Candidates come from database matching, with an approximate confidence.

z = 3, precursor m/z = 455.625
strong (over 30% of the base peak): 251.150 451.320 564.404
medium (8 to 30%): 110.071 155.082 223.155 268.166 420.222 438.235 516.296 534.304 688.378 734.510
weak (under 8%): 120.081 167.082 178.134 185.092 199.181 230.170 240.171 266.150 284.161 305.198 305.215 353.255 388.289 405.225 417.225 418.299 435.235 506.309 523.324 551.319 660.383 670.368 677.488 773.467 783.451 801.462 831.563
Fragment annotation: y(1) 451.320, b(2) 251.150, y(2) 564.404, b(7) 688.378, a(2) 223.155, internal-PG 155.082, b(5) 534.304, Imm-H 110.071, y(4) 734.510, b(5)-H2O 516.296, internal-PGL 268.166, internal-PSVPG 438.235, b(8) 801.462, b(4) 435.235, intact tag 305.215, y(5) 831.563, a(5) 506.309, a(8) 773.467, internal-PSV-H2O 266.150, internal-PSV 284.161, y(3) 677.488, b(7)-H2O 670.368, b(4)-H2O 417.225, internal-PS-H2O 167.082, a(7) 660.383, internal-PS 185.092, internal-PSVPGL 551.319, b(8)-H2O 783.451
Best hit: HLPSVPGLLK[+304.2071] [99%]
Modified residues: a TMTpro tag on K10 | Molecular formula: C58[13C]7H110N14[15N]2O15 | Theoretical neutral mass: 1363.8512 Da | Intensity explained: 91% | Backbone bonds with an ion: 7 of 9 | Protein match: Amine oxidase [flavin-containing] B (Maob, P19643)

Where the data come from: The sample under study is from Rattus norvegicus. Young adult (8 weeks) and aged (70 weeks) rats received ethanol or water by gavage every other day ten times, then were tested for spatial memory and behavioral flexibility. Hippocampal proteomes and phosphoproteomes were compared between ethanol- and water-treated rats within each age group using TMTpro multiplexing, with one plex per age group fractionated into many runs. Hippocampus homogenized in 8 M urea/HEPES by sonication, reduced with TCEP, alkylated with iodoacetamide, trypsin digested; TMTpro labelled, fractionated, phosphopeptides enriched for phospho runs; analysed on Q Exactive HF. The proteins were cleaved with trypsin. Acquisition instrument: Q Exactive HF.